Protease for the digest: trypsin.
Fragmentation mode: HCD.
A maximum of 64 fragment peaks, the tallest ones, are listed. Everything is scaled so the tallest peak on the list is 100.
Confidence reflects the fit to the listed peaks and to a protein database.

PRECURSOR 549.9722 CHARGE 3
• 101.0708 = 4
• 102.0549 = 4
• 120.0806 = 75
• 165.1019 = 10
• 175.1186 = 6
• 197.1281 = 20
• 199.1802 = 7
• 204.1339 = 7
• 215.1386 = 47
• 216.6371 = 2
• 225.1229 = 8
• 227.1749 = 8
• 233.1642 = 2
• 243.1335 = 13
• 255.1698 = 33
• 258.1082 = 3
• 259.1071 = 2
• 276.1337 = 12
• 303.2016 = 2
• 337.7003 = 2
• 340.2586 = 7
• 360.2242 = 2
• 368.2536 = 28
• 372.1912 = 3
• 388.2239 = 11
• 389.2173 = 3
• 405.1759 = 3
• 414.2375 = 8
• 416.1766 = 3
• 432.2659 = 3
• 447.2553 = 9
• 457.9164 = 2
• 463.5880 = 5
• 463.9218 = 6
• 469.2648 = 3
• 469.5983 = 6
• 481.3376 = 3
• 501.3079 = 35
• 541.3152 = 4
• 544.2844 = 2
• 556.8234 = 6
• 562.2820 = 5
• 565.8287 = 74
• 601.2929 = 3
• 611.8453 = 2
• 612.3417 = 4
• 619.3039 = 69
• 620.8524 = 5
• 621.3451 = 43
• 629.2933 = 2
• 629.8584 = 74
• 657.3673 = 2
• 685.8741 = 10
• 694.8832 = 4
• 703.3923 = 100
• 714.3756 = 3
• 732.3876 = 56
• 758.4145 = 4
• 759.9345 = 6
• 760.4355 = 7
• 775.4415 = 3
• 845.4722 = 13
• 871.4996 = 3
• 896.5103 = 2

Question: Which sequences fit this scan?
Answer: ELFQELLTLETRR (confidence 0.99)

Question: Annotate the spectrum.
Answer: immonium Q at 101.0708, a1 at 102.0549, immonium F at 120.0806, y1 at 175.1186, LL-CO internal at 199.1802, a2 at 215.1386, y3^2+ at 216.6371, b2-H2O at 225.1229, LL internal at 227.1749, b2 at 243.1335, QE internal at 258.1082, FQ internal at 276.1337, y5^2+ at 337.7003, b3-H2O at 372.1912, y6^2+ at 388.2239, LFQ internal at 389.2173, FQE internal at 405.1759, y3 at 432.2659, y11^3+ at 469.2648, y8^2+ at 501.3079, y4-NH3 at 544.2844, y9-H2O^2+ at 556.8234, y9^2+ at 565.8287, y10-H2O^2+ at 620.8524, y10-NH3^2+ at 621.3451, b5-H2O at 629.2933, y10^2+ at 629.8584, y5-NH3 at 657.3673, y11-NH3^2+ at 694.8832, y11^2+ at 703.3923, y6-NH3 at 758.4145, y12^2+ at 759.9345, y12^2+ M+1 at 760.4355, y6 at 775.4415, y7-NH3 at 871.4996